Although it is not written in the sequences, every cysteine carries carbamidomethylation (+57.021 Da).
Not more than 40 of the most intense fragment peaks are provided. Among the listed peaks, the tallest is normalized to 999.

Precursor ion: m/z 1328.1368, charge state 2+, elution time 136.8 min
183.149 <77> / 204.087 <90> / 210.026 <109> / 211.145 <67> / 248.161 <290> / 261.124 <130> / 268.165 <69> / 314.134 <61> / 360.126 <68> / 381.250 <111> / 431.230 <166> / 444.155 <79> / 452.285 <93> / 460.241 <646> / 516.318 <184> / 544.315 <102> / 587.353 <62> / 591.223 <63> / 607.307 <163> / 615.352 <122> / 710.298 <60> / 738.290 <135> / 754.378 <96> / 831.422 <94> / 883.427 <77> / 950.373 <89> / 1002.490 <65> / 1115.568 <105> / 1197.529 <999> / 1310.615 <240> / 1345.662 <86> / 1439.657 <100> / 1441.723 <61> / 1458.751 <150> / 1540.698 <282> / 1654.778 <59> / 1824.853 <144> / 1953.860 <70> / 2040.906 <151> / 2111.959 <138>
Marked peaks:
  248.161 y2 +TK
  460.241 y4 +PD
  607.307 y5 +F
  754.378 y6 +F
  883.427 y7 +E
  1197.529 y10 +PGC
  1310.615 y11 +L
  1439.657 y12 +E
  1540.698 y13 +T
  1824.853 y16 +GNI
  2040.906 y18 +SE
  2111.959 y19 +A
  261.124 b2 +YP
  431.230 b4 +IG
  544.315 b5 +I
  615.352 b6 +A
  831.422 b8 +SE
  1002.490 b10 +GN
  1115.568 b11 +I
  1345.662 b13 +TE
  1458.751 b14 +L
  1441.723 b14-17
  516.318 a5
  587.353 a6
  183.149 int(PI-28)
  211.145 int(PI)
  268.165 int(PIG)
  314.134 int(PDT)
  381.250 int(PIGI)
  444.155 int(PGCE)
  452.285 int(PIGIA)
  591.223 int(PGCEF)
  738.290 int(PGCEFF)
Best match: YPIGIASEGNITELPGCEFFPDTK (firm)
Modifications: only the fixed ones | Calculated monoisotopic mass: 2654.2574 Da | Matched intensity: 91% | Bond coverage: 15 of 23 | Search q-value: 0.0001 | Neutral mass: 2654.259 Da | Order taken from the database: Y1-P2, I3-G4, S7-E8, G9-N10, P15-C17, P21-D22, T23-K24

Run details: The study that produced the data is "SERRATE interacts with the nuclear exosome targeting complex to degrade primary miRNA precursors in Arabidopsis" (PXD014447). The sample was prepared from Arabidopsis thaliana. Proteolysis was carried out with trypsin. Run on Q Exactive.